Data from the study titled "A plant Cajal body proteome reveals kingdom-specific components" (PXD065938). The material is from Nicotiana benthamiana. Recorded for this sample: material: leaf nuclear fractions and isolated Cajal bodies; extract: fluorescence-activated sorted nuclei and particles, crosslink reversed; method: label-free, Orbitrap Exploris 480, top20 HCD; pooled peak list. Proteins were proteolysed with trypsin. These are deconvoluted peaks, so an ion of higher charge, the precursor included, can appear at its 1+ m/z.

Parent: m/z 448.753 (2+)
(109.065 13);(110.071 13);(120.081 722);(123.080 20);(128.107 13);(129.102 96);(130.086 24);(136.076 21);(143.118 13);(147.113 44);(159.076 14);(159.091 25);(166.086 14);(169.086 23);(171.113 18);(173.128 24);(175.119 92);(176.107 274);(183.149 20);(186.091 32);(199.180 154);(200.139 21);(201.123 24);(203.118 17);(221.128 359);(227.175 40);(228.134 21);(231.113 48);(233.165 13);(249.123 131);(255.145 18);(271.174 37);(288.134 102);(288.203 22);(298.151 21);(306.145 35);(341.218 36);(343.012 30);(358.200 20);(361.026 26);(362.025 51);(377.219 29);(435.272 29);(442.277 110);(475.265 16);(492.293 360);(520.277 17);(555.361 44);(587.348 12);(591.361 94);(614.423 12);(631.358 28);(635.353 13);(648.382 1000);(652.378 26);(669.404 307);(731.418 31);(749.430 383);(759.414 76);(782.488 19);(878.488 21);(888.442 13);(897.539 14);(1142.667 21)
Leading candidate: FTGVGFLR, firm
PTMs: none | Formula: C43H65N11O10 | Monoisotopic mass: 895.4916 Da | Explained intensity: 65% | Backbone bonds with an ion: 7 of 7 | Measured neutral mass: 895.491 Da | Order not shown by the fragments: none
Matched peaks: 175.119: y1, 288.203: y2, 435.272: y3, 492.293: y4, 591.361: y5, 648.382: y6, 749.430: y7, 249.123: b2, 306.145: b3, 271.174: y2-NH3, 475.265: y4-NH3, 631.358: y6-NH3, 731.418: y7-H2O, 231.113: b2-H2O, 288.134: b3-H2O, 221.128: a2, 159.076: int(TG), 120.081: immonium F